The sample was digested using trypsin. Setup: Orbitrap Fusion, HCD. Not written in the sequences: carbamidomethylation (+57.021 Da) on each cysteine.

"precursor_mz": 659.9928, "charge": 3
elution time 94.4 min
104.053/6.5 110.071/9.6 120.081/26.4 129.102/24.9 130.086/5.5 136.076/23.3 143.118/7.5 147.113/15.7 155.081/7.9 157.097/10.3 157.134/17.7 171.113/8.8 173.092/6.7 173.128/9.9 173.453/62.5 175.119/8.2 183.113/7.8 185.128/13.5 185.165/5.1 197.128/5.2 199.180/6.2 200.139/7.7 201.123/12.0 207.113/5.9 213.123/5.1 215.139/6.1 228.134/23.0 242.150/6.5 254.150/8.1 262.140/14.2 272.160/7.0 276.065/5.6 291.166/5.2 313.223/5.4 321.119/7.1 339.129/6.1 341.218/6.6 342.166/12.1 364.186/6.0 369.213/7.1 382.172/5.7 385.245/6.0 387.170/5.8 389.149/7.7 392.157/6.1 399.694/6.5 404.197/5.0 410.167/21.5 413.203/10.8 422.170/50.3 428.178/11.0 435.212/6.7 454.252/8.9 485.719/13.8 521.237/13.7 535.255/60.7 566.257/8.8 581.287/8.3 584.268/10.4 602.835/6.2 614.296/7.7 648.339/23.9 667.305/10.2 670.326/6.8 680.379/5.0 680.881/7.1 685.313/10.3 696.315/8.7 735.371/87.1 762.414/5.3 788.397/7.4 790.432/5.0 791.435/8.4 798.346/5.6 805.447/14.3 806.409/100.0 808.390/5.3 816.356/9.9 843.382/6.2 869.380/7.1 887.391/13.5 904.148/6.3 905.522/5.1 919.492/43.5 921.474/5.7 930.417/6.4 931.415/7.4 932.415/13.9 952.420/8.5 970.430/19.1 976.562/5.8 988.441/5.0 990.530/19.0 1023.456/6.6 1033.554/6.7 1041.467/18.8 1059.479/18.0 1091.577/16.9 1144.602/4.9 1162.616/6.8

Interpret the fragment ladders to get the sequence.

The precursor sits at m/z 659.9928 with charge 3+, so the neutral mass is 1976.957 Da.

y ions, from the C-terminus, starting at water plus a proton (19.018):
y1 147.113: +128.095 = K
y2 262.140: +115.027 = D
y3 422.170: +160.030 = C(+57.02)
y4 535.255: +113.085 = L/I
y5 648.339: +113.084 = L/I
y6 735.371: +87.032 = S
y7 806.409: +71.038 = A
y8 919.492: +113.083 = L/I
y9 990.530: +71.038 = A
y10 1091.577: +101.047 = T
y11 1162.616: +71.039 = A
From the last y ion to the intact peptide (MH+): 815.35 = a stretch of undetermined residues

b ladder (N-terminus first), start = proton (1.007):
b? 428.178: +427.171 = a stretch of undetermined residues
b? 584.268: +156.090 = a gap, perhaps R, or G + V
b? 685.313: +101.045 = T
b? 816.356: +131.043 = M
b? 887.391: +71.035 = A
b? 988.441: +101.050 = T
b? 1059.479: +71.038 = A

Sequence with mass gaps: <427.171><156.090>TMATALASLLCDK. L stands for leucine or isoleucine, which have the same mass.

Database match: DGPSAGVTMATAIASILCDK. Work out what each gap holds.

Gap 427.171 -> DGPSA (427.170)
Gap 156.090 -> GV (156.090)
The peptide's calculated mass is 1976.955 Da.

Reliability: 99%
Annotation:
- 104.053: M immonium
- 129.102: y1-H2O
- 130.086: y1-NH3
- 147.113: y1
- 155.081: int GP
- 157.097: int GV
- 157.134: int AI-CO
- 173.092: int AT
- 173.128: int VT-CO
- 183.113: int VT-H2O
- 185.128: int AI
- 201.123: int VT
- 228.134: int AGV
- 254.150: int IAS-H2O
- 262.140: y2
- 272.160: int IAS
- 276.065: int CD
- 339.129: b4-H2O
- 385.245: int IASI
- 389.149: int LCD
- 410.167: b5-H2O
- 422.170: y3
- 428.178: b5
- 535.255: y4
- 566.257: b7-H2O
- 584.268: b7
- 648.339: y5
- 667.305: b8-H2O
- 685.313: b8
- 735.371: y6
- 788.397: y7-H2O
- 798.346: b9-H2O
- 806.409: y7
- 816.356: b9
- 869.380: b10-H2O
- 887.391: b10
- 919.492: y8
- 970.430: b11-H2O
- 988.441: b11
- 990.530: y9
- 1041.467: b12-H2O
- 1059.479: b12
- 1091.577: y10
- 1144.602: y11-H2O
- 1162.616: y11